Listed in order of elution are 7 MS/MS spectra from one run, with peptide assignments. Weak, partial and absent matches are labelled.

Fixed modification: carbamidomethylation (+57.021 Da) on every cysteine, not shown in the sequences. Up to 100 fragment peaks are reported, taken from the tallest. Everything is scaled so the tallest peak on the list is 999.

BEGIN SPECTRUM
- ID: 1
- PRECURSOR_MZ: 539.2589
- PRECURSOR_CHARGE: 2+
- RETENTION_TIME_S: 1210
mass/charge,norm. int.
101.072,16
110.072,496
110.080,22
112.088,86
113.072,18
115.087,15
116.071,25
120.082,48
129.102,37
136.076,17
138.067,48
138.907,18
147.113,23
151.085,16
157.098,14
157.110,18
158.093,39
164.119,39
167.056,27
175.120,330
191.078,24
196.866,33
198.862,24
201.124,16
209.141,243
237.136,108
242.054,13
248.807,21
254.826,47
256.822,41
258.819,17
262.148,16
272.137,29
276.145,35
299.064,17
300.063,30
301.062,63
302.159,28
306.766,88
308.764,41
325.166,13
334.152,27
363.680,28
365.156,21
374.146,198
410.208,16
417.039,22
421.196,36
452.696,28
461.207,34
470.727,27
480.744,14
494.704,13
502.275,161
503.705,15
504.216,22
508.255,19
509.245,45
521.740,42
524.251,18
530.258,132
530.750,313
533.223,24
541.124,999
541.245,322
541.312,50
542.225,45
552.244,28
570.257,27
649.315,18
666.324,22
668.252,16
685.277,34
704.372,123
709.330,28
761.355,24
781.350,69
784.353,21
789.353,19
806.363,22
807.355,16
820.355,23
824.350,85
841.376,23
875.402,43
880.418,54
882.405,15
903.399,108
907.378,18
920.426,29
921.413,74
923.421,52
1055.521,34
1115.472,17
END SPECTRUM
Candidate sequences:
* HVDASGSINR with a sodium ion in place of a proton (+21.982 Da); the site is not settled (90%)
Ion assignments:
* 110.07 = H immonium
* 112.09 = R-NH3 immonium
* 157.11 = y1-H2O
* 158.09 = y1-NH3
* 175.12 = y1
* 209.14 = a2
* 237.14 = b2
* 272.14 = y2-NH3
* 374.15 = b3
* 421.20 = y8++
* 470.73 = y9++
* 530.26 = precursor-H2O++
* 530.75 = precursor-NH3++
* 704.37 = y7
* 761.36 = a8
* 789.35 = b8
* 824.35 = y8-NH3
* 841.38 = y8
* 875.40 = a9
* 903.40 = b9
* 923.42 = y9-NH3

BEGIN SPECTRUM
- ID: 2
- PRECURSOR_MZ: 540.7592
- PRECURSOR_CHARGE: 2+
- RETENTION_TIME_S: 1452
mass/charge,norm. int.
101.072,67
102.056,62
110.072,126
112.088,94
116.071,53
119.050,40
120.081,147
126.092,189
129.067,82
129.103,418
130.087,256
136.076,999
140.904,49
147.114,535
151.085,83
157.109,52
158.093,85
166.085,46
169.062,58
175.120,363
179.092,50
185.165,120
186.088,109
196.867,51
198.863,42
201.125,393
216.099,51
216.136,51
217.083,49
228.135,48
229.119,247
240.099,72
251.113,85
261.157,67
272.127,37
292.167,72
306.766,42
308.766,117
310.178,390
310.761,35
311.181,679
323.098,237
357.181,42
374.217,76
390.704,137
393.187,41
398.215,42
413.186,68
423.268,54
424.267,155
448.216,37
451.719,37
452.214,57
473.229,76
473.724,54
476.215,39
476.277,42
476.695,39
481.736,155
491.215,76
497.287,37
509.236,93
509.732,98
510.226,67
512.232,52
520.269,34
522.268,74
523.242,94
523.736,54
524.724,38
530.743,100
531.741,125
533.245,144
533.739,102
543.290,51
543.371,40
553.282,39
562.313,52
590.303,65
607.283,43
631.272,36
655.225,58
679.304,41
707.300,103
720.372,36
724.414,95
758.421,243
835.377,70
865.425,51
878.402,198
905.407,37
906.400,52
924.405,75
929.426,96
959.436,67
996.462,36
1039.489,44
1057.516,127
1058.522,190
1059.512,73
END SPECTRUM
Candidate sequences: no reliable match

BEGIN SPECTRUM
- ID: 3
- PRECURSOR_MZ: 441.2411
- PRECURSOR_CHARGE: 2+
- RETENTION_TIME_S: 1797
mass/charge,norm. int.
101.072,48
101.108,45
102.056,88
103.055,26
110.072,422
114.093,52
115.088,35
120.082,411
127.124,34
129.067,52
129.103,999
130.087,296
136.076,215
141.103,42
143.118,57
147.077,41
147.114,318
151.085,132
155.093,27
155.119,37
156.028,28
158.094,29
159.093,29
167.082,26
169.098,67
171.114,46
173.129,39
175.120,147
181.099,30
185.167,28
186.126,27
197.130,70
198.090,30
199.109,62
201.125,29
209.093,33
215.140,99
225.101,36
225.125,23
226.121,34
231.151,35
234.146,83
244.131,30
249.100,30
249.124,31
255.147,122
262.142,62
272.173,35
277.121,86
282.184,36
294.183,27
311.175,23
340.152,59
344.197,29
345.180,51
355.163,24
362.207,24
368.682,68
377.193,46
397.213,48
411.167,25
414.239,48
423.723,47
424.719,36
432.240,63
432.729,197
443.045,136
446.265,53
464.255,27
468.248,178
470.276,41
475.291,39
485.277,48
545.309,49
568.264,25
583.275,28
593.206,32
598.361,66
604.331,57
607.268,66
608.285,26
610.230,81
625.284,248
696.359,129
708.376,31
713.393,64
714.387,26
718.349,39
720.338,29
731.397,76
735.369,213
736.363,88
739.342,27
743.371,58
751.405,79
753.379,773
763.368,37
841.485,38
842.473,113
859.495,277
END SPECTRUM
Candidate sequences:
* KGLDAIDK with a sodium ion in place of a proton (+21.982 Da); the site is not settled (90%)
Ion assignments:
* 101.11 = a1
* 129.10 = y1-H2O
* 130.09 = y1-NH3
* 147.11 = y1
* 169.10 = b2-NH3
* 186.13 = b2
* 199.11 = b4-NH3++
* 282.18 = b3-NH3
* 368.68 = y7-NH3++
* 377.19 = y7++
* 397.21 = y3
* 414.24 = b4
* 432.24 = precursor-H2O++
* 432.73 = precursor-NH3++
* 468.25 = y4
* 485.28 = b5
* 583.28 = y5
* 598.36 = b6
* 696.36 = y6
* 718.35 = b7-NH3
* 735.37 = b7
* 736.36 = y7-NH3
* 753.38 = y7

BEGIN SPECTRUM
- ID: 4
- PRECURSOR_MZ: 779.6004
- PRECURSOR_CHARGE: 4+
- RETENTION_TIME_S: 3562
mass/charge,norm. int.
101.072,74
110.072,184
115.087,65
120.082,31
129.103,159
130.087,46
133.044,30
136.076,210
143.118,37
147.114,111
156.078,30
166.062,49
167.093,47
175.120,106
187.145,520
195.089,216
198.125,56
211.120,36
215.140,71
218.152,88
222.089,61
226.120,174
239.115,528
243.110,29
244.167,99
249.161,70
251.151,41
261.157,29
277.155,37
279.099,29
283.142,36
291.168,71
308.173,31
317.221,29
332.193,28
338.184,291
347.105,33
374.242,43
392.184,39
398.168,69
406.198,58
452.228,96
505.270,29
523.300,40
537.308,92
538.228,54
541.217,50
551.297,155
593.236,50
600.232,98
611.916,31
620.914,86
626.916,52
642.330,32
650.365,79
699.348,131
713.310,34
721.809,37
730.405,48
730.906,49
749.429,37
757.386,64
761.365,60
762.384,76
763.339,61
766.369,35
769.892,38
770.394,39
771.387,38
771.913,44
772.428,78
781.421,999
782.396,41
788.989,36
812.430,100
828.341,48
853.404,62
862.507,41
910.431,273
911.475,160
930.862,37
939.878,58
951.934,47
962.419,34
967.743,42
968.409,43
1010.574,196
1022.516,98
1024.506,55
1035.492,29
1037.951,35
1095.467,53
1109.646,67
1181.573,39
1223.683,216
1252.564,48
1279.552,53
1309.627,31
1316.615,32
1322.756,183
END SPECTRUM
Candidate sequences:
* TIPQGDSDIDGN[+0.9840]GHGTHCAGTIGSNDYGVAK (40%)
* something unlisted (60%)
Ion assignments:
* 101.07 = Q immonium
* 110.07 = H immonium
* 129.10 = y1-H2O
* 130.09 = y1-NH3
* 133.04 = C(cam) immonium
* 136.08 = Y immonium
* 147.11 = y1
* 187.15 = a2
* 215.14 = b2
* 218.15 = y2
* 283.14 = int. PQG
* 317.22 = y3
* 374.24 = y4
* 398.17 = int. PQGD
* 537.31 = y5
* 600.23 = int. PQGDSD
* 699.35 = b7
* 766.37 = y7
* 853.40 = y8
* 910.43 = y9
* 967.74 = y29+++
* 1037.95 = b21-H2O++
* 1181.57 = y12
* 1252.56 = y25++

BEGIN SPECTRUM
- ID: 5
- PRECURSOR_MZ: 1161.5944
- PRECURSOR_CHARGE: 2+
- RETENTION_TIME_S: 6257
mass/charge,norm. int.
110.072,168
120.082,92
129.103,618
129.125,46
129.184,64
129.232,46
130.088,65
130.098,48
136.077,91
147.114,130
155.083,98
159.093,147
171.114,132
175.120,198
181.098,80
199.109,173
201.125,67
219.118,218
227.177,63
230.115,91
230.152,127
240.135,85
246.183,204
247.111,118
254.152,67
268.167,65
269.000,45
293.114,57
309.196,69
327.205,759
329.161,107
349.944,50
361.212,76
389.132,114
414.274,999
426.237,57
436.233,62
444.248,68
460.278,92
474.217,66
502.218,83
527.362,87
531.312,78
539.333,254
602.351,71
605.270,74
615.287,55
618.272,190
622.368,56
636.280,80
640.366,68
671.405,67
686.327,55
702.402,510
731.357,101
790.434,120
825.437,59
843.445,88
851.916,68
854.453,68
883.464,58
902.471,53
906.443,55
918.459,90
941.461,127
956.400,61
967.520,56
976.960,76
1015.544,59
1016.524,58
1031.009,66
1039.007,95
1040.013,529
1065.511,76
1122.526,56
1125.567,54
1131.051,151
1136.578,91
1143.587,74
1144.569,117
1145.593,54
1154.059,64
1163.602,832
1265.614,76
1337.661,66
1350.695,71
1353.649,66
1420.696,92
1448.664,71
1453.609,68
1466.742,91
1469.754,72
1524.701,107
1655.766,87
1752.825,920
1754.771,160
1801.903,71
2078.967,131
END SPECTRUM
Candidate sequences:
* ASN[+0.9840]DLINKDFYHLSTAAVDVK (80%)
* something unlisted (20%)
Ion assignments:
* 110.07 = H immonium
* 120.08 = F immonium
* 129.10 = y1-H2O
* 130.09 = y1-NH3
* 136.08 = Y immonium
* 147.11 = y1
* 246.18 = y2
* 361.21 = y3
* 389.13 = b4
* 460.28 = y4
* 502.22 = b5
* 531.31 = y5
* 602.35 = y6
* 615.29 = b6
* 790.43 = y8
* 851.92 = b15-H2O++
* 854.45 = y15++
* 902.47 = y16-NH3++
* 967.52 = y17++
* 1016.52 = y18-NH3++
* 1039.01 = b19++
* 1350.70 = y12

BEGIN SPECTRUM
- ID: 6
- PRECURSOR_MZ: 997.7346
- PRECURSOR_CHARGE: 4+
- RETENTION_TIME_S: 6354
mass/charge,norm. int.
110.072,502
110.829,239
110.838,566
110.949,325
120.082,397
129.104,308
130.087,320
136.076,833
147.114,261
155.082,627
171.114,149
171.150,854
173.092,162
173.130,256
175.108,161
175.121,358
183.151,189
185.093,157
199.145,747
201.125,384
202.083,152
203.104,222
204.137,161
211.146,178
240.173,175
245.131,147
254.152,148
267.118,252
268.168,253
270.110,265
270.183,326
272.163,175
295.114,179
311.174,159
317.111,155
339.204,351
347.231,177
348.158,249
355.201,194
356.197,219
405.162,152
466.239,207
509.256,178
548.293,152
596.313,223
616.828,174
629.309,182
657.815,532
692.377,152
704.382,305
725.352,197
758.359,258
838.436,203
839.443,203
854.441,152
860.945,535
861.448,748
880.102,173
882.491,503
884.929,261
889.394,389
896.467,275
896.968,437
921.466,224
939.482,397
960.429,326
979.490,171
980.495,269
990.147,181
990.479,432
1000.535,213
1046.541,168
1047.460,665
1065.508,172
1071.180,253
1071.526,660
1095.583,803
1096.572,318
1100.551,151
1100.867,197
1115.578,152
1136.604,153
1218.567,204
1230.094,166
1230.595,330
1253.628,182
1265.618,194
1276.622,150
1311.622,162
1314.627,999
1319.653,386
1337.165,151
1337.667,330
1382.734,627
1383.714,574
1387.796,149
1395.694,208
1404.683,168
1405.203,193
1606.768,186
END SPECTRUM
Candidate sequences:
* VVATSDNSPFCGISN[+0.9840]ESEHIYGIQFHPEVTHTVQGK via the M+2 peak (30%)
* VVATSDNSPFCGISNESEHIYGIQ[+0.9840]FHPEVTHTVQGK via the M+2 peak (30%)
* VVATSDNSPFCGISNESEHIYGIQFHPEVTHTVQGK via the M+3 peak (25%)
Ion assignments under the best match:
* 110.07 = H immonium
* 120.08 = F immonium
* 129.10 = y1-H2O
* 130.09 = y1-NH3
* 136.08 = Y immonium
* 147.11 = y1
* 171.15 = a2
* 199.15 = b2
* 204.14 = y2
* 254.15 = int. VAT-H2O
* 270.18 = b3
* 272.16 = int. VAT
* 317.11 = int. SDN
* 405.16 = int. PFC
* 548.29 = y10++
* 616.83 = y11++
* 839.44 = y15++
* 880.10 = y23+++
* 990.15 = y26+++
* 990.48 = y26+++ M+1
* 1071.53 = y28+++
* 1095.58 = y10
* 1319.65 = y23++
* 1395.69 = y25-H2O++
* 1404.68 = y25++
* 1606.77 = y28++

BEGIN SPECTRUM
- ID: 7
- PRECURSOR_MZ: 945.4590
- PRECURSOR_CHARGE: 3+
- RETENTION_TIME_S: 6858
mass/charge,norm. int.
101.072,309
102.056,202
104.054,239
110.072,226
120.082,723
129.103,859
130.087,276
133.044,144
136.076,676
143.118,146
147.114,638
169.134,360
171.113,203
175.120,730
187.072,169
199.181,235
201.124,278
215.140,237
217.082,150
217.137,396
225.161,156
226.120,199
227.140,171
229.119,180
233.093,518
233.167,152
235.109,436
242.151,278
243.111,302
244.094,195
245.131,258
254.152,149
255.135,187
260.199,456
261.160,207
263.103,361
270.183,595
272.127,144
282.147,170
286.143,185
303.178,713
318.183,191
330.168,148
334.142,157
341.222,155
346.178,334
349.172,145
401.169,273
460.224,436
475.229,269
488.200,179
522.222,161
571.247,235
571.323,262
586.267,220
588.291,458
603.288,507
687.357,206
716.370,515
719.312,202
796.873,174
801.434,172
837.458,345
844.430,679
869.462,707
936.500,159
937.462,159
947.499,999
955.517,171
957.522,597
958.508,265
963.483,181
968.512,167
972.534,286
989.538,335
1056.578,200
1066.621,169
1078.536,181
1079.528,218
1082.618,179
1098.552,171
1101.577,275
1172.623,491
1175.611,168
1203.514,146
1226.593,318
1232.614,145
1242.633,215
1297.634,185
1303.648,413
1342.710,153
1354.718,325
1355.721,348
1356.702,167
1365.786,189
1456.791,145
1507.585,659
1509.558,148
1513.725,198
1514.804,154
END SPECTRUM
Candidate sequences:
* DFACNGNIVKDDELGEVIQLQGDQR via the M+1 peak (90%)
* DFACN[+0.9840]GNIVKDDELGEVIQLQGDQR (5%)
PTMs: only the fixed ones
Calculated mass: 2832.3348 Da
Order taken from the database: D1-F2, C4-E13, G15-E16, G22-D23
Ion assignments under the best match:
* 101.07 = Q immonium
* 102.06 = E immonium
* 120.08 = F immonium
* 133.04 = C(cam) immonium
* 175.12 = y1
* 235.11 = a2
* 263.10 = b2
* 286.14 = int. GEV
* 303.18 = y2
* 334.14 = b3
* 341.22 = int. VIQ
* 475.23 = y4
* 488.20 = int. KDDE
* 586.27 = y5-NH3
* 603.29 = y5
* 716.37 = y6
* 844.43 = y7
* 957.52 = y8
* 1056.58 = y9
* 1242.63 = y11
* 1355.72 = y12

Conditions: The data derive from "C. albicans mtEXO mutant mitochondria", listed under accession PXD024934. Sample species: Candida albicans. Conditions of this sample: material: isolated mitochondria; extract: FASP trypsin digest. The proteins had been digested by trypsin. Spectra were acquired by HCD fragmentation; the instrument was LTQ Orbitrap Elite.